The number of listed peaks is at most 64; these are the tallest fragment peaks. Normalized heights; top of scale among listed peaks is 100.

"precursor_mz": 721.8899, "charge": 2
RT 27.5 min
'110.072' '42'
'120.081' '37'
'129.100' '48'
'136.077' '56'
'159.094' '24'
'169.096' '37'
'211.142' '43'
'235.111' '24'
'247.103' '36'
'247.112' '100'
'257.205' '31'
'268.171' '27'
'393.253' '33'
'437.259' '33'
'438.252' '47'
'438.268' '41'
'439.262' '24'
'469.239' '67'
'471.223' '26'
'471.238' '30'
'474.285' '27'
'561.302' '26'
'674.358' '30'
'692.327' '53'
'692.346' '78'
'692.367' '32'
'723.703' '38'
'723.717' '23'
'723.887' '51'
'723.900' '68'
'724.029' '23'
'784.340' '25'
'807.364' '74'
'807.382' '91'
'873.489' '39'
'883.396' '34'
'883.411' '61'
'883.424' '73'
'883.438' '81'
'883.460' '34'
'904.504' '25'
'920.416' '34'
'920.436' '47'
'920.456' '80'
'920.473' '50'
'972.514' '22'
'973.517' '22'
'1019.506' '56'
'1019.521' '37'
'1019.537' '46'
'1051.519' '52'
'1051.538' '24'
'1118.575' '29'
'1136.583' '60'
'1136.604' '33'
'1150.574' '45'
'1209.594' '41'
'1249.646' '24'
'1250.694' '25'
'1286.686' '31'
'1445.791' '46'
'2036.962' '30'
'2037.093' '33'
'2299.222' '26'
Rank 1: GVPAVVIDMSGLRE, 0.99
Calculated monoisotopic mass: 1441.7599 Da
Error: +3.7 ppm
Explained intensity: 15%
Backbone bonds with an ion: 7 of 13
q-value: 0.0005
Species: Homo sapiens
Identified fragments: 129.100 a2, 561.302 y5, 692.346 y6, 807.364 y7, 920.456 y8, 1019.521 y9, 1118.575 y10, 1286.686 y12

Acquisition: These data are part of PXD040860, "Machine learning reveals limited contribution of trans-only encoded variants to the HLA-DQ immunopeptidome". The analysed material came from Homo sapiens. Sample details: run type: fraction series; strain: IHW09090; material: HLA-homozygous B lymphoblastoid cells; medium: RPMI with 15% fetal bovine serum and sodium pyruvate; extract: HLA-DQ-bound peptides (SPVL3 antibody affinity eluate); fraction: RP-HPLC fraction 24. These peptides were analyzed without prior protease digestion. Instrument: TripleTOF 5600.